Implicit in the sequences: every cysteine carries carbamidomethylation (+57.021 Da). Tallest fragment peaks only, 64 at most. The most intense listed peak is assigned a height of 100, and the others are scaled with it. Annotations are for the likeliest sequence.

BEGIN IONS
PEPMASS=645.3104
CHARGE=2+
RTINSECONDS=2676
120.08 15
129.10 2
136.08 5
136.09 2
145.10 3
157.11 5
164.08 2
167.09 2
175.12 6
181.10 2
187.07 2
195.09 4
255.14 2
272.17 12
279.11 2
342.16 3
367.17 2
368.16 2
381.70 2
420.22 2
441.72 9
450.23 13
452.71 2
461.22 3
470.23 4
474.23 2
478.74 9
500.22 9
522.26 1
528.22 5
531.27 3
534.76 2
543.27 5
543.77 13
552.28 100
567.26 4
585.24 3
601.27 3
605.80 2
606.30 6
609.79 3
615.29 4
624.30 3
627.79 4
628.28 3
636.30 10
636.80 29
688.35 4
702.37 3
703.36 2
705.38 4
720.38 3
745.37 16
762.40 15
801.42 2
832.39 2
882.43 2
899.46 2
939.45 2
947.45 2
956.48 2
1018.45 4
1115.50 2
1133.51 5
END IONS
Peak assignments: imm. F (120.08), imm. Y (136.08), y1-H2O (157.11), int GH-CO (167.09), y1 (175.12), b2 (187.07), int GH (195.09), y2-NH3 (255.14), y2 (272.17), int FGH (342.16), y7^2+ (381.70), y8-NH3^2+ (441.72), y8^2+ (450.23), y9-NH3^2+ (470.23), y9^2+ (478.74), a5 (500.22), b5 (528.22), y10-NH3^2+ (543.77), y10^2+ (552.28), b6 (585.24), y11-NH3^2+ (601.27), y11^2+ (609.79), p-H2O^2+ (636.30), p-NH3^2+ (636.80), y6-NH3 (688.35), y6 (705.38), y7-NH3 (745.37), y7 (762.40), y8-NH3 (882.43), y8 (899.46), y9-NH3 (939.45), y9 (956.48), b10 (1018.45), b11 (1115.50)
Matches:
  ADFGHGGGYRPR (prob. 99%)
Monoisotopic mass: 1288.6061 Da | Mass error: +0.1 ppm | Bonds covered: 8 of 11 | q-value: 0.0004 | Order not fixed by the main ion series: G7-R10

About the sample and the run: The sample comes from Dicentrarchus labrax. Experimental condition: material: blood serum. Proteolytic enzyme: trypsin. Acquired on Orbitrap Exploris 480.